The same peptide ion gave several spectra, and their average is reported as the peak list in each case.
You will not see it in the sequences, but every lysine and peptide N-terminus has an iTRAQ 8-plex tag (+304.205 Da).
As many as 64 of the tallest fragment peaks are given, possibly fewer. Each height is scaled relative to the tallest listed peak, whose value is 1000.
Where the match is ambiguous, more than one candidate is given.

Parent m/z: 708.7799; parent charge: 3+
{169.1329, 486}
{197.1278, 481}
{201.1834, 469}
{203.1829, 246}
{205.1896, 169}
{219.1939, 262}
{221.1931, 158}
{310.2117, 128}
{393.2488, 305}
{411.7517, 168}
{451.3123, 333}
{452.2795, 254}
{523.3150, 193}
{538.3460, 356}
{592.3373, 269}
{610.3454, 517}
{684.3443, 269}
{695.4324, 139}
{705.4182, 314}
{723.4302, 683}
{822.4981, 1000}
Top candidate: FASIVPVLTLAGISK - 99%
Theoretical neutral mass: 2123.3179 Da; Bonds covered: 7 of 14; Protein match: S-alkyl-thiohydroximate lyase SUR1 (SUR1, Q9SIV0); Taxon: Arabidopsis thaliana
What each peak is:
y1	451.31
y2	538.35
b1	452.28
b2	523.32
b3	610.35
b4	723.43
b5	822.50
b3-H2O	592.34
b4-H2O	705.42
a4	695.43
int(VP-CO)	169.13
int(VP)	197.13
int(IVP)	310.21

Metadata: Material from Arabidopsis thaliana was analysed. The fragments were produced by HCD.